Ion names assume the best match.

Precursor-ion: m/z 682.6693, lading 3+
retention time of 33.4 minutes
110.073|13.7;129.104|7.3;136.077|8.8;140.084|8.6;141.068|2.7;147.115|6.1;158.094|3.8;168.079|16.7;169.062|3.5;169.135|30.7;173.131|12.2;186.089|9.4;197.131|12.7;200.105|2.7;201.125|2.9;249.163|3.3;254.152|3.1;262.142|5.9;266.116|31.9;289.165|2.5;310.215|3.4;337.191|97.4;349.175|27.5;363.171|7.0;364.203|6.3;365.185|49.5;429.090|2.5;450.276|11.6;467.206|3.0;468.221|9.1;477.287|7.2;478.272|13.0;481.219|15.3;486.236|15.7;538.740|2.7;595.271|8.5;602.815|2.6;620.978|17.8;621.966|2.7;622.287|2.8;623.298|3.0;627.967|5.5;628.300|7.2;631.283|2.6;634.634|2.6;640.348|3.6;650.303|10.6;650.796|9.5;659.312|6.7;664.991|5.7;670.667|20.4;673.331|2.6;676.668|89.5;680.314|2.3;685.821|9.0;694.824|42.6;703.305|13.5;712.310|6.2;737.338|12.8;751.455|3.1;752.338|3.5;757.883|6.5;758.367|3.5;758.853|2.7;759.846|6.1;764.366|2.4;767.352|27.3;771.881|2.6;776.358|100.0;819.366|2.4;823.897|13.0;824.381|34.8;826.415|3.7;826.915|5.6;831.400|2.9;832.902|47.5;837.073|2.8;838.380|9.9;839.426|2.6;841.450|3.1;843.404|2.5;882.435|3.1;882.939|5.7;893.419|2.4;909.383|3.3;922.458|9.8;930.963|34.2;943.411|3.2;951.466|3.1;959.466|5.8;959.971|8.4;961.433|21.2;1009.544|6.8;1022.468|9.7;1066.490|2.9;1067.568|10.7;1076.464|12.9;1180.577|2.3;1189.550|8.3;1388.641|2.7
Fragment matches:
  776.358 y14++
  676.668 parent-H2O+++
  365.185 b4-NH3
  832.902 y15++
  694.824 y13++
  824.381 y15-NH3++
  930.963 y17++
  266.116 b3-NH3
  169.135 internal-PV-CO
  349.175 y3
  767.352 y14-H2O++
  961.433 y9
  620.978 y17+++
  168.079 b2-H2O
  486.236 y4
  481.219 y9++
  110.073 imm H
  478.272 b5-NH3
  823.897 y15-H2O++
  1076.464 y10
  737.338 y7
  197.131 internal-PV
  1067.568 b10-H2O
  650.303 y12-H2O++
  922.458 y17-NH3++
  650.796 y12-NH3++
  186.089 b2
  468.221 y4-H2O
  685.821 y13-H2O++
  136.077 imm Y
  595.271 y11++
  959.971 y18++ isotope
  1189.550 y11
  129.104 y1-H2O
  477.287 b5-H2O
  363.171 internal-YAQ
  659.312 y12++
  364.203 b4-H2O
  147.115 y1
  262.142 y2
  959.466 y18++
  882.939 y16++ isotope
  158.094 a2
  640.348 b6-H2O
  169.062 b2-NH3
  310.215 internal-PVI
  943.411 y9-H2O
  254.152 internal-GPV
  882.435 y16++
  623.298 y5
  200.105 internal-AQ
  538.740 y10++
  1388.641 y13
  771.881 b15-H2O++
  602.815 b11-H2O++
  680.314 y6
Candidate: QGPVIYAQLDHSGGHHSDK
Estimated confidence: very strong, 99%
Modifications: none | Calculated monoisotopic mass: 2044.9715 Da | Error: +7.1 ppm | Share of listed intensity explained: 74% | Cleavages seen: 17 of 18 | Protein: Myelin protein zero-like protein 1 (MPZL1, O95297) | Position in protein: 236-254 | Organism: Homo sapiens | Measured neutral mass: 2044.986 Da | Order not fixed by the main ion series: H11-S12

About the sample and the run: Derived from Homo sapiens. Fragmentation by HCD.